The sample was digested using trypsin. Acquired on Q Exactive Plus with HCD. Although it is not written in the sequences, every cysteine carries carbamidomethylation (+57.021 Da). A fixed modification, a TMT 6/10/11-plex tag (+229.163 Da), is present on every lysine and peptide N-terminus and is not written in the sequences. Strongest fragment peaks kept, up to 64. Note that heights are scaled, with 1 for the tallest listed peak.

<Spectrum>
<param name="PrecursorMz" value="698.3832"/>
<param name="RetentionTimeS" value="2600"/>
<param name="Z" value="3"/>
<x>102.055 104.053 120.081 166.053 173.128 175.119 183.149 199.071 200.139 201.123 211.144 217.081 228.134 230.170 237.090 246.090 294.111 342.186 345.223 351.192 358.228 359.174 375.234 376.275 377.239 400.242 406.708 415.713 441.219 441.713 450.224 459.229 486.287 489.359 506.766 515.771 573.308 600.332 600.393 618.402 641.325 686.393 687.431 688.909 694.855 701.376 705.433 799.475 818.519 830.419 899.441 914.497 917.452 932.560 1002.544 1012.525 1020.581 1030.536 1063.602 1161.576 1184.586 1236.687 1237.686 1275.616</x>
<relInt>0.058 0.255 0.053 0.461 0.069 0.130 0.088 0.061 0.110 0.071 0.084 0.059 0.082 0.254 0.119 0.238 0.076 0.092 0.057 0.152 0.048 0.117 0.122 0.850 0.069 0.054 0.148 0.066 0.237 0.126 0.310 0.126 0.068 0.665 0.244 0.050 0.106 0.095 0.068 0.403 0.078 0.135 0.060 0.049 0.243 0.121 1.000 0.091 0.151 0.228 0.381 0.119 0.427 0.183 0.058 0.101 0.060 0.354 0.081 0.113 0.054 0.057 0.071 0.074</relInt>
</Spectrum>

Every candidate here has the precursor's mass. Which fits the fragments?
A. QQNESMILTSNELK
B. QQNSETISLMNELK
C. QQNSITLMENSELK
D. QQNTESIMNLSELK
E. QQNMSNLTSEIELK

Which one? D, QQNTESIMNLSELK. For the b and y ions, the match counts are 6 for A, 9 for B, 7 for C, 16 for D and 6 for E.

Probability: 0.99
Annotation: 102.055 = imm(E); 104.053 = imm(M); 173.128 = internal SI-CO; 199.071 = internal ES-H2O; 200.139 = internal NL-CO; 201.123 = internal SI; 217.081 = internal ES; 228.134 = internal NL; 230.170 = intact tag; 246.090 = internal MN; 358.228 = b(1); 359.174 = internal IMN; 376.275 = y(1); 486.287 = b(2); 489.359 = y(2); 600.332 = b(3); 600.393 = y(3)-H2O; 618.402 = y(3); 701.376 = b(4); 705.433 = y(4); 818.519 = y(5); 830.419 = b(5); 899.441 = b(6)-H2O; 917.452 = b(6); 932.560 = y(6); 1002.544 = a(7); 1012.525 = b(7)-H2O; 1030.536 = b(7); 1063.602 = y(7); 1161.576 = b(8); 1275.616 = b(9)